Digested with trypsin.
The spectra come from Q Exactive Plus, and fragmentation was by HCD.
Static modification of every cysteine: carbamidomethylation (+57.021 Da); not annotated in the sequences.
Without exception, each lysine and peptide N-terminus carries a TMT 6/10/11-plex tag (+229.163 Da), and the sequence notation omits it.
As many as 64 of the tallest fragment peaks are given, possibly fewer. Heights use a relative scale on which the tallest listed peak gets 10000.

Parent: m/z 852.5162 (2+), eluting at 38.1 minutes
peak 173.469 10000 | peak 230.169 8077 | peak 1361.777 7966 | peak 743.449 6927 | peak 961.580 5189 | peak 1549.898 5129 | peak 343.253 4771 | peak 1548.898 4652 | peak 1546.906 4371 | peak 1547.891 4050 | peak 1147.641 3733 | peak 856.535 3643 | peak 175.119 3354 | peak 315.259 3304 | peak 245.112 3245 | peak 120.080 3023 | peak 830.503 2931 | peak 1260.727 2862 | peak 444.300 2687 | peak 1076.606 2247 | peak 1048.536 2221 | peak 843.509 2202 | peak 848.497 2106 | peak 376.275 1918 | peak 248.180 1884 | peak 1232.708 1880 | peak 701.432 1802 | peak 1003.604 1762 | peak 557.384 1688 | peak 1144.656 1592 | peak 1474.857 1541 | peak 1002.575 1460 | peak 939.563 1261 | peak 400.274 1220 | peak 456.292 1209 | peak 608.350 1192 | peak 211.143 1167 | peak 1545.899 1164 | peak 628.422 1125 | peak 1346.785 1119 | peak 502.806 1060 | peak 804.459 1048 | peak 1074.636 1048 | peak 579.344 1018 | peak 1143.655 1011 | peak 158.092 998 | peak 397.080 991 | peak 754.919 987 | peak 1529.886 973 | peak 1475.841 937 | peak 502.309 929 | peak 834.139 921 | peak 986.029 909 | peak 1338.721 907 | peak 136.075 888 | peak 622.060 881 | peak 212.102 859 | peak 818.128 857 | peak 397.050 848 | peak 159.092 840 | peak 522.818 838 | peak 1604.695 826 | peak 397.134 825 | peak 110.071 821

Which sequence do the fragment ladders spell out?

The neutral mass calculated from the precursor m/z 852.5162 and charge 2+ is 1703.018 Da.

y series, read from the C-terminus, starting from water plus a proton (19.018):
y1 175.119: +156.101 = R
y ion 701.432: +526.313 = residues left unassigned
y ion 848.497: +147.065 = F
y ion 961.580: +113.083 = L/I
y ion 1076.606: +115.026 = D
y ion 1147.641: +71.035 = A
y ion 1260.727: +113.086 = L/I
y ion 1361.777: +101.050 = T
Between the last y ion and the whole peptide (MH+): 342.25 = L/I with the terminal +229.16

b-ion ladder, read starting at the N-terminus, from a single proton (1.007):
b1 343.253: +342.246 = L/I with the terminal +229.16
b2 444.300: +101.047 = T
b3 557.384: +113.084 = L/I
b4 628.422: +71.038 = A
b5 743.449: +115.027 = D
b6 856.535: +113.086 = L/I
b7 1003.604: +147.069 = F
b8 1074.636: +71.032 = A
b10 1232.708: +158.072 = a gap that could be A + S, or G + T

b 1232.708 plus y 175.119 differs from the neutral mass plus two protons by 297.21 = residues left unassigned

Combined: LTLADLFA<158.072><297.21>R. These steps give only the mass of each gap. Leu and Ile weigh the same, so both are written L.

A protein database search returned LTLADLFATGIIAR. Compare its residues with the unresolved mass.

158.072 = TG (calculated 158.069)
297.21 = IIA (calculated 297.205)
Its calculated mass is 1703.018 Da, and the precursor gives 1703.018.

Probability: 99%
Assigned peaks: {"y1": 175.119, "y7": 701.432, "y8": 848.497, "y9": 961.580, "y10": 1076.606, "y11": 1147.641, "y12": 1260.727, "y13": 1361.777, "b1": 343.253, "b2": 444.300, "b3": 557.384, "b4": 628.422, "b5": 743.449, "b6": 856.535, "b7": 1003.604, "b8": 1074.636, "b10": 1232.708, "y1-NH3": 158.092, "a1": 315.259, "prec-H2O^2": 843.509, "imm F": 120.080, "tag ion": 230.169}